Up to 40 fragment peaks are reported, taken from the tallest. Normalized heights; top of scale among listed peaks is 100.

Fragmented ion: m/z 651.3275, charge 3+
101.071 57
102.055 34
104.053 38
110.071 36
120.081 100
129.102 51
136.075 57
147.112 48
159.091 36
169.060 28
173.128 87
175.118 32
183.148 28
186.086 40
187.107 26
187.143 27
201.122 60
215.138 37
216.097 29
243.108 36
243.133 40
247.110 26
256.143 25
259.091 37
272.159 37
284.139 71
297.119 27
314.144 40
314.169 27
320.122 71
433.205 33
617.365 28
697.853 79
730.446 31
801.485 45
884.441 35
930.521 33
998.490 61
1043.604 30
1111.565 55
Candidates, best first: {"ANQMLPWLNSAEEHLAK": "90%"}
Mods: none; Chemical formula: C86H134N24O26S; Precursor error: -0.8 ppm; Matched intensity: 42%; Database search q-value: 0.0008; Observed mass: 1950.961 Da; Order taken from the database: A1-N2, M4-L5, P6-W7, S10-A16
Interpreted peaks:
Q immonium 101.07
E immonium 102.06
M immonium 104.05
H immonium 110.07
y1-H2O 129.10
y1 147.11
W immonium 159.09
b2-NH3 169.06
b2 186.09
y2-NH3 201.12
b3-NH3 297.12
b3 314.14
y12²⁺ 697.85
y8 884.44
y9 998.49
y10 1111.57

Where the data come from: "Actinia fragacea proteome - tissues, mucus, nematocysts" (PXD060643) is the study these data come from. Derived from Actinia fragacea. Experimental condition: extract: SDT buffer protein extract, trypsin digest. The proteins had been digested by trypsin. MS used: Q Exactive HF.